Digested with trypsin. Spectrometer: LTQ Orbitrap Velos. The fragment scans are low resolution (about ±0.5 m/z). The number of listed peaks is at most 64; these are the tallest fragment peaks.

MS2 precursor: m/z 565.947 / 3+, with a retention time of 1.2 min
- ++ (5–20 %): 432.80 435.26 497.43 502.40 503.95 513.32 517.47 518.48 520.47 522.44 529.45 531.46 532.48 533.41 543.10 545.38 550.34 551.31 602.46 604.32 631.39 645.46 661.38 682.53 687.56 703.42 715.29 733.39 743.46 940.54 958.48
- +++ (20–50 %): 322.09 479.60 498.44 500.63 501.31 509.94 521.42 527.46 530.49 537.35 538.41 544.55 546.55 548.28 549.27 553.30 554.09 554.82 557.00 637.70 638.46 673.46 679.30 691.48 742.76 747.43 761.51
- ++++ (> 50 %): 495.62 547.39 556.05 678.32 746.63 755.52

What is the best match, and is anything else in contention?
1. SVQAFAVESVENIM(+15.99)R [0.99]

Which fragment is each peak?
322.09 y2; 432.80 y7++; 435.26 y3; 497.43 y8++; 509.94 b10++; 533.41 b5; 549.27 y4; 550.34 y4 isotope; 604.32 b6; 631.39 b12++; 678.32 y5; 679.30 y5 isotope; 691.48 y12++; 703.42 b7; 755.52 y13++; 761.51 b14++

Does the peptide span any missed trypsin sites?
No missed cleavages.